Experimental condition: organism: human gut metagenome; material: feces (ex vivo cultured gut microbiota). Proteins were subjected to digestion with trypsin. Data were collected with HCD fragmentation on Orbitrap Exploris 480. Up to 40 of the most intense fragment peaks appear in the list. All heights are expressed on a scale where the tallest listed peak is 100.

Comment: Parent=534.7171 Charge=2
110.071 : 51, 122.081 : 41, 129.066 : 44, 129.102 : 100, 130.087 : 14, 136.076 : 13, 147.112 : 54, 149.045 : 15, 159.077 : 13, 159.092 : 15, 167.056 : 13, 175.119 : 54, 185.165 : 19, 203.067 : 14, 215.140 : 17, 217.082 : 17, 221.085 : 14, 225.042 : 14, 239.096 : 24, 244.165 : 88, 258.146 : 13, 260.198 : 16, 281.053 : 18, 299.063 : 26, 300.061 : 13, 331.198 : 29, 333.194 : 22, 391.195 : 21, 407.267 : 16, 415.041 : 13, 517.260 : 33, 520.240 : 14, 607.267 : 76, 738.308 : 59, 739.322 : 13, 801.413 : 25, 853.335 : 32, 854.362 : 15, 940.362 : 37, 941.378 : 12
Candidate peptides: {"GASDMSESER": "confident"}
Mods: none | Molecular formula: C39H65N13O20S | Backbone bonds with an ion: 7 of 9 | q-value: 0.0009 | Neutral mass: 1067.420 Da | Residues whose order the peaks leave open: G1-A2, S8-E9
Annotation: 129.066: b2, 175.119: y1, 391.195: y3, 520.240: y4, 607.267: y5, 738.308: y6, 853.335: y7, 940.362: y8